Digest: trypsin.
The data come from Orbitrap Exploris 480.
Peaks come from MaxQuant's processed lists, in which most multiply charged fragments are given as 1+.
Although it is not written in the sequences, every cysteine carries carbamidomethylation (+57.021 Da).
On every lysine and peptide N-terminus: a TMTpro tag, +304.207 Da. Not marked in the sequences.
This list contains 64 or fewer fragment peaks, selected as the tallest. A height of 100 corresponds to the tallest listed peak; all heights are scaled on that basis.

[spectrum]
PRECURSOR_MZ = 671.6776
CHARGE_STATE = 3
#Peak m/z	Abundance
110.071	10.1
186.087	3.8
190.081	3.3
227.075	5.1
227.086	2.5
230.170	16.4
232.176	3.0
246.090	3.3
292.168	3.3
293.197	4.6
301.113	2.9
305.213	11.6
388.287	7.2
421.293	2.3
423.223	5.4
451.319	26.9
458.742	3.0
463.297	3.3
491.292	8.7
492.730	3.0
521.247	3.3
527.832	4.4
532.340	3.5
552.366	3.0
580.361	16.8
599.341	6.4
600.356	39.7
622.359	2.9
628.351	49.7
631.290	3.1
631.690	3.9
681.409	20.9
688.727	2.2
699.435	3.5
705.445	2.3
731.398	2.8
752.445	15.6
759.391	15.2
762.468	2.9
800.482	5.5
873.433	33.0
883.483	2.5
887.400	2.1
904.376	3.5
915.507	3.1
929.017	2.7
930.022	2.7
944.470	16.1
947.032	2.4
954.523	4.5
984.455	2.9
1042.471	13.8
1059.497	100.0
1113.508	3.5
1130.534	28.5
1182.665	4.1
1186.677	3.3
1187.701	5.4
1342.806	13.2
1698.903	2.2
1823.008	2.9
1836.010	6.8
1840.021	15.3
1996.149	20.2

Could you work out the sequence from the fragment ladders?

Precursor m/z 671.6776, charge 3+, neutral mass 2012.011 Da.

y-ion ladder, read starting at the C-terminus, from H2O plus a proton (19.018):
y1 451.319: +432.301 = K(+304.21)
y2 580.361: +129.042 = E
y3 681.409: +101.048 = T
y4 752.445: +71.036 = A
y5 883.483: +131.038 = M
y6 954.523: +71.040 = A
Subtracting the last y ion from MH+: 1058.50 = a stretch of undetermined residues

b series | from N-terminus | start H+ (1.007):
b1 491.292: +490.285 = W with the terminal +304.21
b2 628.351: +137.059 = H
b3 759.391: +131.040 = M
b4 873.433: +114.042 = N
b5 944.470: +71.037 = A
b6 1059.497: +115.027 = D
b7 1130.534: +71.037 = A

Assigned peptide WHMNADAMATEK, theoretical mass 2012.010 Da.

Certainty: 99%
Matched peaks:
mz,ion
451.319,y1
580.361,y2
681.409,y3
752.445,y4
883.483,y5
954.523,y6
491.292,b1
628.351,b2
759.391,b3
873.433,b4
944.470,b5
1059.497,b6
1130.534,b7
631.290,b8(2+)
1042.471,b6-17
521.247,b6-18(2+)
1113.508,b7-17
463.297,a1
600.356,a2
731.398,a3
186.087,NA internal
246.090,MN internal
301.113,NAD internal
110.071,imm(H)
305.213,whole tag